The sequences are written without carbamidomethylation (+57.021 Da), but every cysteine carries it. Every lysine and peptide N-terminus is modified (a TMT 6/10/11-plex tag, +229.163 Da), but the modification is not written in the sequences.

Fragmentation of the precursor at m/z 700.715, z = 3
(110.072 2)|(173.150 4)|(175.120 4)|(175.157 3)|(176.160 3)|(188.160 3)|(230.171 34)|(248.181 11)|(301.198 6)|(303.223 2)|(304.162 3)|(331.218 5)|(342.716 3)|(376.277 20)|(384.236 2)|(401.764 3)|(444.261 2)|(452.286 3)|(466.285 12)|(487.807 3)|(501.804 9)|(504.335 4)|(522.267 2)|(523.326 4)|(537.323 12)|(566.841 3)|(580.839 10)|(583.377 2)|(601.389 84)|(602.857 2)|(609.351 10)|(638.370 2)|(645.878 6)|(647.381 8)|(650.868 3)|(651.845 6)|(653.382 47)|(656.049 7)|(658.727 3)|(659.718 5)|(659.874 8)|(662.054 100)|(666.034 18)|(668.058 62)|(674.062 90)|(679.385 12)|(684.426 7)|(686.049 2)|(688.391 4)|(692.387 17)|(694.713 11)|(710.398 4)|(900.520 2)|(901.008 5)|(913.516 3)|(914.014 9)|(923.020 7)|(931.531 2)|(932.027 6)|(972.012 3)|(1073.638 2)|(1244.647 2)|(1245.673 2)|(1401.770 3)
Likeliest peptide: TGGKEAASGTT[Phospho]PQK
Reliability: high
Other contenders: none found
Mods: phosphorylation on T11; Elemental formula: C78[13C]12H154N20[15N]3O31P; Share of listed intensity explained: 42%; Bond coverage: 11 of 13; Observed mass: 2099.123 Da; Order not shown by the fragments: G2-K4
Marked peaks:
601.389: y3
668.058: precursor-H3PO4(3+)
230.171: whole tag
376.277: y1
537.323: b7(2+)
466.285: b5(2+)
694.713: precursor-H2O(3+)
580.839: b8(2+)
609.351: b9(2+)
501.804: b6(2+)
659.874: b10(2+)
684.426: y4-H3PO4
301.198: y3(2+)
331.218: b1
504.335: y2
342.716: y4-H3PO4(2+)
650.868: b10-H2O(2+)
1401.770: b11-H3PO4
401.764: b4(2+)
303.223: a1
1073.638: b7
583.377: y3-H2O

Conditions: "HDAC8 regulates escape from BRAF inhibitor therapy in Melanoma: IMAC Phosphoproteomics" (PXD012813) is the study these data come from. The sample analysed here came from Homo sapiens. Sample details: material: melanoma cell line cells; extract: IMAC phosphoserine/phosphothreonine enrichment (phosphotyrosine IP flow-through); fraction: fraction 08. The mass spectrometer was Q Exactive.